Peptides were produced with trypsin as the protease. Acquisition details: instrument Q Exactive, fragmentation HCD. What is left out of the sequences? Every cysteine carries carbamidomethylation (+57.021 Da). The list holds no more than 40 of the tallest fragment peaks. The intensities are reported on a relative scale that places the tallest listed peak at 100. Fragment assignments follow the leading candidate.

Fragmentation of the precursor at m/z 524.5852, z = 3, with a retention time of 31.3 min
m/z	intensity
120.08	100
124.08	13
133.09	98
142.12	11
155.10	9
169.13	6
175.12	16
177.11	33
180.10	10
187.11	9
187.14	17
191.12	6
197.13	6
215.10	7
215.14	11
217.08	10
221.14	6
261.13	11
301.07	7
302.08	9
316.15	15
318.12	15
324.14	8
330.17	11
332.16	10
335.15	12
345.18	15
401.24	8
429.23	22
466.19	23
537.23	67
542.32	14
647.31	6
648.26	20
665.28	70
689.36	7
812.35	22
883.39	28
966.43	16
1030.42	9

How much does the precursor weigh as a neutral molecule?
The value is 1570.734 Da, the product of (m/z − 1.00728) and 3.

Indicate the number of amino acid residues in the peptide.
13 residues long.

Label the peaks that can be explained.
175.12 [y1], 335.15 [y2], 466.19 [y3], 537.23 [y4], 665.28 [y5], 812.35 [y6], 883.39 [y7], 1030.42 [y8], 215.14 [b2], 330.17 [b3], 429.23 [b4], 542.32 [b5], 689.36 [b6], 318.12 [y2-NH3], 648.26 [y5-NH3], 966.43 [y8-CH4SO], 197.13 [b2-H2O], 187.14 [a2], 401.24 [a4], 187.11 [int. DV-CO], 215.10 [int. DV], 217.08 [int. TD], 261.13 [int. IM(ox)], 316.15 [int. TDV], 332.16 [int. IM(ox)A], 120.08 [imm F]

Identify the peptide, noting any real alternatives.
ITDVIM(ox)AFQAMCR
Confidence in the match: 0.99
Close rivals: none close